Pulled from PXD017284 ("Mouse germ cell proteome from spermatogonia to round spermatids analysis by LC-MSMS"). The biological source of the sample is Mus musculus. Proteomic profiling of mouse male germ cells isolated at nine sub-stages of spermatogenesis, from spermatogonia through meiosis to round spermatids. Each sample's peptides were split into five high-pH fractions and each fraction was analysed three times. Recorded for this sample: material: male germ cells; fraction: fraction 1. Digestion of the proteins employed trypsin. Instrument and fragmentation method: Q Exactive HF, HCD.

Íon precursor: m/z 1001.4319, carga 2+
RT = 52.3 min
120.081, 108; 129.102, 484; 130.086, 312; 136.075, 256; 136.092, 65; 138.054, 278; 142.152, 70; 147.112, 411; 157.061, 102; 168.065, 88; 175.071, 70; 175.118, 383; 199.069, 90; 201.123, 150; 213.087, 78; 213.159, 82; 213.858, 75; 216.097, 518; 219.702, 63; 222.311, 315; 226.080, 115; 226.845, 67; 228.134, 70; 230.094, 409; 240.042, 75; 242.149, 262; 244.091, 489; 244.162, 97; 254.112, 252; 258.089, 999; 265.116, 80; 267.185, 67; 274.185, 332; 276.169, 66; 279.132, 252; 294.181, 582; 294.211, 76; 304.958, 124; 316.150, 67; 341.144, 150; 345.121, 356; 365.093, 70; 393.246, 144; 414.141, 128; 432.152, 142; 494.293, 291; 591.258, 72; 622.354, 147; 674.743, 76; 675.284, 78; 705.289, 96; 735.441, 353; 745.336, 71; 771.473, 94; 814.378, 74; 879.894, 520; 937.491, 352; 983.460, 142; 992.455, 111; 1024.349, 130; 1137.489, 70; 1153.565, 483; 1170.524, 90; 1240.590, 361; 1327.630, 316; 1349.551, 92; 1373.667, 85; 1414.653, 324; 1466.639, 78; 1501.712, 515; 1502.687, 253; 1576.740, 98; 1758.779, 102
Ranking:
#1 NEPC(cam)SSSSSESDLQTVFK	99%
Elemental formula: C81H128N22O35S
Theoretical neutral mass: 2000.8633 Da
Backbone bonds with an ion: 14 of 17
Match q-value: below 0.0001
Source protein: Putative E3 ubiquitin-protein ligase UBR7 (Ubr7, Q8BU04)
Organism: Mus musculus
Precursor neutral mass: 2000.849 Da
Stretches of unproven order: N1-E2, S9-E10, S11-D12
Ion assignments:
120.081 F immonium
129.102 y1-H2O
130.086 y1-NH3
147.112 y1
157.061 internal-SS-H2O
175.071 internal-SS
201.123 internal-TV
216.097 a2
226.080 b2-H2O
230.094 internal-PC(cam)-CO
242.149 internal-LQ
244.091 b2
258.089 internal-PC(cam)
276.169 y2-H2O
294.181 y2
316.150 internal-SDL
341.144 b3
345.121 internal-PC(cam)S
393.246 y3
432.152 internal-PC(cam)SS
494.293 y4
622.354 y5
735.441 y6
879.894 y16++
937.491 y8
1153.565 y10
1240.590 y11
1327.630 y12
1414.653 y13
1501.712 y14
1758.779 y16